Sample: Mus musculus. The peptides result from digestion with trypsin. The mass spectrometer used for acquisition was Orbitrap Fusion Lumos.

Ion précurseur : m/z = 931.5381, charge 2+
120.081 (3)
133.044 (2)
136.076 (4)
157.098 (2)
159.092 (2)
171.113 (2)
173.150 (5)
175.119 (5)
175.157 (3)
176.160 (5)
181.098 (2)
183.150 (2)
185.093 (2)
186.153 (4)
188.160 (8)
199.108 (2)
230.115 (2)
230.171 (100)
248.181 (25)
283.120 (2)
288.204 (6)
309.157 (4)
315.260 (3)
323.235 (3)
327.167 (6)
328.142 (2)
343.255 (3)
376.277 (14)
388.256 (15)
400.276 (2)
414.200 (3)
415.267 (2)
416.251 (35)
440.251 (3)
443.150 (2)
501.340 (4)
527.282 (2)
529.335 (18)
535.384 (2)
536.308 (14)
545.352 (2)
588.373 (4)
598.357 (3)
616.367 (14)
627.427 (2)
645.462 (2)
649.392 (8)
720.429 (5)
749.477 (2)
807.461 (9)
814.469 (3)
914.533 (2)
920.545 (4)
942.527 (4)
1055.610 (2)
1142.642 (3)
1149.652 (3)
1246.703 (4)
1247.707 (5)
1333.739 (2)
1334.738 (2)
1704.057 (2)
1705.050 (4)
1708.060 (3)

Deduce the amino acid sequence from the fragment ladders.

The precursor ion at m/z 931.5381 carries charge 2+, so its neutral mass is 1861.062 Da.

Series: y; read from: C-terminus; start: water plus a proton (19.018):
y1 376.277: +357.259 = K(+229.16)
y2 536.308: +160.031 = C(+57.02)
y3 649.392: +113.084 = L/I
y4 720.429: +71.037 = A
y5 807.461: +87.032 = S
y6 920.545: +113.084 = L/I
y8 1149.652: +229.107 = a gap, perhaps Q + T
y9 1246.703: +97.051 = P
y10 1333.739: +87.036 = S
From the final y ion to the whole peptide (MH+): 528.33 = a gap, perhaps L/I + W, after taking off the terminal +229.16

Start at 1.007 (a proton) and follow the b series from the N-terminus:
b1 416.251: +415.244 = W with the terminal +229.16
b2 529.335: +113.084 = L/I
b3 616.367: +87.032 = S
b5 814.469: +198.102 = a gap, perhaps P + T
b6 942.527: +128.058 = Q
b7 1055.610: +113.083 = L/I
b8 1142.642: +87.032 = S

From b 814.469, y 1149.652 and the neutral mass: 101.04 = T

The matching peptide is (+229.16)-WLSPTQLSALC(+57.02)K(+229.16); 1861.054 Da is its calculated mass. The steps do not tell L from I, so the letters chosen there are not shown by the ladders.

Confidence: 99%
Assignments:
376.277	y1
536.308	y2
649.392	y3
720.429	y4
807.461	y5
920.545	y6
1149.652	y8
1246.703	y9
1333.739	y10
416.251	b1
529.335	b2
616.367	b3
814.469	b5
942.527	b6
1055.610	b7
1142.642	b8
598.357	b3-H2O
388.256	a1
501.340	a2
588.373	a3
914.533	a6
157.098	int. SP-CO
171.113	int. PT-CO
181.098	int. PT-H2O
185.093	int. SP
199.108	int. PT
230.115	int. TQ
309.157	int. PTQ-H2O
327.167	int. PTQ
414.200	int. SPTQ
440.251	int. PTQL
527.282	int. PTQLS
133.044	imm C(cam)
159.092	imm W
230.171	cleaved tag
1247.707	y9 iso1
1334.738	y10 iso1